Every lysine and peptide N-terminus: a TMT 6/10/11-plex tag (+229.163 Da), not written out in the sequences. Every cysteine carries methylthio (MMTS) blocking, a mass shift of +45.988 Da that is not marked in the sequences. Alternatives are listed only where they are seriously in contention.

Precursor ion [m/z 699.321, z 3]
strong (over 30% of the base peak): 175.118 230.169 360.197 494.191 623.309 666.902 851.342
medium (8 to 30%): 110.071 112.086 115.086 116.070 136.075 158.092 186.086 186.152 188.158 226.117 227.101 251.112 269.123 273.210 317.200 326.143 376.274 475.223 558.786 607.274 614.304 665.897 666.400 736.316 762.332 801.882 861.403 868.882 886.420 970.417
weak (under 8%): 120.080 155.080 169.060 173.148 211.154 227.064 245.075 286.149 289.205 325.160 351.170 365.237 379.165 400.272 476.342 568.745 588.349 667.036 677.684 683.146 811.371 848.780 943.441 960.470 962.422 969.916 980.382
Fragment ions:
m/z 112.086: immonium R-NH3
m/z 158.092: y(1)-NH3
m/z 175.118: y(1)
m/z 186.086: internal GQ
m/z 227.064: internal ED-H2O
m/z 230.169: whole tag
m/z 245.075: internal ED
m/z 286.149: y(2)-NH3
m/z 351.170: a(1)
m/z 360.197: y(3)
m/z 379.165: b(1)
m/z 475.223: y(4)
m/z 494.191: b(2)
m/z 558.786: y(10)++
m/z 568.745: b(7)++
m/z 607.274: b(3)
m/z 614.304: y(11)-H2O++
m/z 623.309: y(11)++
m/z 736.316: b(4)
m/z 762.332: y(7)
m/z 801.882: y(14)++
m/z 811.371: b(12)++
m/z 851.342: b(5)
m/z 861.403: y(8)
m/z 868.882: b(13)++
m/z 943.441: y(9)-NH3
m/z 960.470: y(9)
m/z 980.382: b(6)
Match: CDLEDERVVSAEDGQR
Certainty: confident
Modifications: only the fixed ones
Matched intensity: 64%
Source protein: GTP-binding protein Rab-3D (Rab3d, Q63942)
Measured neutral mass: 2094.941 Da
Stretches of unproven order: S10-E12, G14-Q15

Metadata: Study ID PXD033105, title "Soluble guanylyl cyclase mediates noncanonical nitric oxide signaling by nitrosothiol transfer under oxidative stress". Organisms in this study: Mus musculus and Rattus norvegicus. Digestion protease: trypsin. The spectra were recorded on Q Exactive HF.